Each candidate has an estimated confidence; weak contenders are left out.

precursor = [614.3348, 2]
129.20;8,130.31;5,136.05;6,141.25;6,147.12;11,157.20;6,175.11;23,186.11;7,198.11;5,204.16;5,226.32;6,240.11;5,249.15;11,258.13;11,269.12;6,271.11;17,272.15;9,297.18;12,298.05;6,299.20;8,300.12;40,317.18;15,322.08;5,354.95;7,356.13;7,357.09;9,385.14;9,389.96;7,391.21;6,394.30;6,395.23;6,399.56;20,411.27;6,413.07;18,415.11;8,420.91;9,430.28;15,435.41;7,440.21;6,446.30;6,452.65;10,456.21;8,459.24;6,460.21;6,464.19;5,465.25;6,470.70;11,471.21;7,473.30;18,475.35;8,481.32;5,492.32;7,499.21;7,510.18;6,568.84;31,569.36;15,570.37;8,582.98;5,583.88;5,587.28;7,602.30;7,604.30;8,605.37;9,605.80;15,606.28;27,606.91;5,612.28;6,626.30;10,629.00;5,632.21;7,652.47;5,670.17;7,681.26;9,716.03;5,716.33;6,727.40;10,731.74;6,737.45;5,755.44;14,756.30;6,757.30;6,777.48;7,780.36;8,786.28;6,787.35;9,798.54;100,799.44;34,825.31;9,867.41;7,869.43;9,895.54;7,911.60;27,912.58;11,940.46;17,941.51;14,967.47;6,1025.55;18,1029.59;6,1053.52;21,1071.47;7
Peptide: C[+57.0215]RIPVENAIR - high
Elemental formula: C51H90N18O15S | Calculated mass: 1226.6554 Da | Share of listed intensity explained: 39% | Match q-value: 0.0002 | Protein match: Chaperone protein DnaK (dnaK, Q116E2) | Position in protein: 310-319 | Order not shown by the fragments: C1-R2, P4-V5
Annotation: {"157.20": "y1-H2O", "175.11": "y1", "299.20": "b2-H2O", "300.12": "b2-NH3", "317.18": "b2", "430.28": "b3", "456.21": "y8²⁺ or y4-NH3", "473.30": "y4", "602.30": "y5", "605.37": "parent-H2O²⁺", "626.30": "b5", "727.40": "a6", "737.45": "b6-H2O", "755.44": "b6", "756.30": "b6 M+1", "798.54": "y7", "799.44": "y7 M+1", "869.43": "b7", "911.60": "y8", "912.58": "y8 M+1", "940.46": "b8", "1053.52": "b9"}

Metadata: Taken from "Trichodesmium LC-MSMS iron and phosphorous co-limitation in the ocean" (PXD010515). In terms of species, the sample is from Trichodesmium erythraeum IMS101. Conditions of this sample: strain: IMS101. The proteins had been digested by trypsin. Acquisition was done on Orbitrap Fusion. Expect fragment mass errors of up to 0.5 m/z.